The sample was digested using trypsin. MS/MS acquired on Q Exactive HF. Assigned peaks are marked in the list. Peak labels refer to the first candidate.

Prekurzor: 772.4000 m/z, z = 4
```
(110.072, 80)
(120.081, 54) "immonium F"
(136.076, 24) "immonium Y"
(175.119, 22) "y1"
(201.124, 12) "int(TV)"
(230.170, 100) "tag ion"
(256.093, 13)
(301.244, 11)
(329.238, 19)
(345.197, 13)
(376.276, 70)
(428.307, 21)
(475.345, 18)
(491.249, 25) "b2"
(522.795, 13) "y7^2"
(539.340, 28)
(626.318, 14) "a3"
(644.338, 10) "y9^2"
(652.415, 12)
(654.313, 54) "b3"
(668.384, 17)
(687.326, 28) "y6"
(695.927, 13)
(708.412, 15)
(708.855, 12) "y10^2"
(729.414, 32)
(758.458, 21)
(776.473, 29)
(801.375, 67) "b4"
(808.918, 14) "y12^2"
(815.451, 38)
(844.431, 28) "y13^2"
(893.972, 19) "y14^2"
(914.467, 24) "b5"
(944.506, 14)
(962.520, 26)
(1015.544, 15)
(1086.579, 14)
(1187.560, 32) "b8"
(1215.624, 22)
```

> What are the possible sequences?
[+229.1629]-TC[+57.0215]YFIGTDIVATVENEK[+229.1629]PSPC[+57.0215]AR
Certainty: 0.99
Alternative assignments: none found

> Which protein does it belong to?
Voltage-dependent L-type calcium channel subunit alpha-1S (Cacna1s, Q02789), residues 225 to 247.

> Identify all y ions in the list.
y1, y6, y7, y9, y10, y12, y13 and y14.

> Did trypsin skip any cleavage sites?
None were missed.

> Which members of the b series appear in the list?
b2, b3, b4, b5 and b8.